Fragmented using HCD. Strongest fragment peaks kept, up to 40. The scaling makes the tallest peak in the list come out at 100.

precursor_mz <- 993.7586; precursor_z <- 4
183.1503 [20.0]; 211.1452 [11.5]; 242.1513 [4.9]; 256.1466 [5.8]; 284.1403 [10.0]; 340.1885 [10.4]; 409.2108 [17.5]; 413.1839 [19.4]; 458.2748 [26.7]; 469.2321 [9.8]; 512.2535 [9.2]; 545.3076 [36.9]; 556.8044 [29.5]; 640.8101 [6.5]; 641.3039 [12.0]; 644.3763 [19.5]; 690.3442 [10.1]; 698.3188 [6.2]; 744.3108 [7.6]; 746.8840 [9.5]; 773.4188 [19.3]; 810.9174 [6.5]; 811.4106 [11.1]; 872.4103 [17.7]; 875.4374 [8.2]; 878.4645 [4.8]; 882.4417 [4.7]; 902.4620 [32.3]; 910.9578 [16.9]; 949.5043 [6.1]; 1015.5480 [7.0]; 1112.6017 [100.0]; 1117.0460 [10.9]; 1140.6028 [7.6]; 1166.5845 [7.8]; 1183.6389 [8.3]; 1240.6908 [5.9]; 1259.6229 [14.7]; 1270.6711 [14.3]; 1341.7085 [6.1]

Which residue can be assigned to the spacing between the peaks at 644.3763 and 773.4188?
The peaks are 129.0425 apart, matching glutamate (E) with residue mass 129.0426.

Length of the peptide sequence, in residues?
Peptide length = 36 residues.

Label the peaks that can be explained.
{"y4": 458.2748, "y5 +S": 545.3076, "y6 +V": 644.3763, "y7 +E": 773.4188, "y8 +E": 902.4620, "y9 +I": 1015.5480, "y10 +P": 1112.6017, "y10 2+": 556.8044, "y11 +A": 1183.6389, "y12 +S": 1270.6711, "y13 +A": 1341.7085, "b7": 872.4103, "b11 2+": 640.8101, "b12 2+ +V": 690.3442, "b13 2+ +L": 746.8840, "b14 2+ +Q": 810.9174, "b15 2+ +E": 875.4374, "b16 2+ +A": 910.9578, "b19 2+ +PWE": 1117.0460, "b20 2+ +V": 1166.5845, "b22 2+ +EG": 1259.6229, "internal PI-CO": 183.1503, "internal PI": 211.1452, "internal LQ": 242.1513, "internal PW-CO": 256.1466, "internal PW": 284.1403, "internal PIE": 340.1885, "internal PPVD": 409.2108, "internal WEP": 413.1839, "internal PIEE": 469.2321, "internal PWEV": 512.2535, "internal PWEVEG": 698.3188}

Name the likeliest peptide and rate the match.
KFHSGWEPPVDVLQEAPWEVEGLASAPIEEVSPVSR
Assignment confidence: high, 99%